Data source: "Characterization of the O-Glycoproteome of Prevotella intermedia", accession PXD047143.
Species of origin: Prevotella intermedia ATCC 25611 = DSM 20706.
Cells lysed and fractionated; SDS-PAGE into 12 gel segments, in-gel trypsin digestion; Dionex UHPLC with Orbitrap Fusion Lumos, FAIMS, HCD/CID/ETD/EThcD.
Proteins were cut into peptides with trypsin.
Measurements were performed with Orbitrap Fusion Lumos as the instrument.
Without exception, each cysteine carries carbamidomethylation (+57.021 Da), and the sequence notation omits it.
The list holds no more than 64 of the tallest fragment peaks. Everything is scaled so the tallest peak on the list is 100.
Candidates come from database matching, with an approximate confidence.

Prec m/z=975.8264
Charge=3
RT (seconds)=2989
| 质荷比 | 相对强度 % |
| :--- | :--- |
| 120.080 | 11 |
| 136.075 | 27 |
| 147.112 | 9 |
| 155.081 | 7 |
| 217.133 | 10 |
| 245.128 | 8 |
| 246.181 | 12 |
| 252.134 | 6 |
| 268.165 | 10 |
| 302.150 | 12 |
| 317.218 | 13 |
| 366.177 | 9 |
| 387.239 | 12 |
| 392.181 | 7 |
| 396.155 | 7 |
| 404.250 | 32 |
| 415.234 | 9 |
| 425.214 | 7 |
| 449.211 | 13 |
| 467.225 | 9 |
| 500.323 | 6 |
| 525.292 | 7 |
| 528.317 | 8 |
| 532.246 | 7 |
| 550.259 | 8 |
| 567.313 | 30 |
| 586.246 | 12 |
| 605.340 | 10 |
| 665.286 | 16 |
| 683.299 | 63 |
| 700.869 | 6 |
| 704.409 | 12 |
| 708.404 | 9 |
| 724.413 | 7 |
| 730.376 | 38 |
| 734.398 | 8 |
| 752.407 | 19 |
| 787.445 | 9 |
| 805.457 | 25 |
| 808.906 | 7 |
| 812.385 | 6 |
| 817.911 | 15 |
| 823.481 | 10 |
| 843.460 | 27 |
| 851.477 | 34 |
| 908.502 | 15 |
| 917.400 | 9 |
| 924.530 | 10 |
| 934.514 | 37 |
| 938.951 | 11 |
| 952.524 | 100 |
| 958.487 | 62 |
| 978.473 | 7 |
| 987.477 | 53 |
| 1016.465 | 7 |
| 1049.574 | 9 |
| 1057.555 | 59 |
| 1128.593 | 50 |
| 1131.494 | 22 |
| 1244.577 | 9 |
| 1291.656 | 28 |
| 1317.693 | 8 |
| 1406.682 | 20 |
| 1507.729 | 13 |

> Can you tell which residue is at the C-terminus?
K, lysine.

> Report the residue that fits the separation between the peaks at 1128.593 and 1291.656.
The step is 163.063; tyrosine (Y) has residue mass 163.063 and matches it.

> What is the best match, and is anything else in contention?
FPGIISHVTPPGGGTTDYAVDIYYSAVK
Est. probability: 99%

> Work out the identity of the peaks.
[(952.52, "b9"), (958.49, "y8"), (1057.56, "y9"), (987.48, "y19²⁺"), (1128.59, "y10"), (730.38, "y6"), (934.51, "b9-H2O"), (851.48, "b8"), (404.25, "y4"), (567.31, "y5"), (1291.66, "y11"), (136.08, "Imm-Y"), (843.46, "y7"), (1406.68, "y12"), (752.41, "b7"), (817.91, "b17²⁺"), (317.22, "y3"), (1507.73, "y13"), (387.24, "a4"), (302.15, "b3"), (246.18, "y2"), (938.95, "y18²⁺"), (120.08, "Imm-F"), (924.53, "a9"), (217.13, "a2"), (268.17, "int. PGI"), (605.34, "int. PGIISH"), (823.48, "a8"), (415.23, "b4"), (147.11, "y1"), (1049.57, "b10"), (366.18, "int. PPGGG"), (467.23, "int. PPGGGT"), (528.32, "b5"), (245.13, "b2"), (1317.69, "b14"), (734.40, "b7-H2O"), (425.21, "int. SHVT"), (392.18, "int. DIY"), (978.47, "y19-H2O²⁺"), (808.91, "b17-H2O²⁺"), (525.29, "b10²⁺"), (155.08, "int. PG"), (724.41, "a7"), (500.32, "a5"), (700.87, "b15-H2O²⁺"), (252.13, "int. PPG")]

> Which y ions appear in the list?
y1, y2, y3, y4, y5, y6, y7, y8, y9, y10, y11, y12, y13, y18 and y19.

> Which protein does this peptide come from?
L-threonine 3-dehydrogenase (PI172_0022, A0AAD1BG63), residues 182 to 209; the same sequence is also encoded elsewhere (other genes: 5).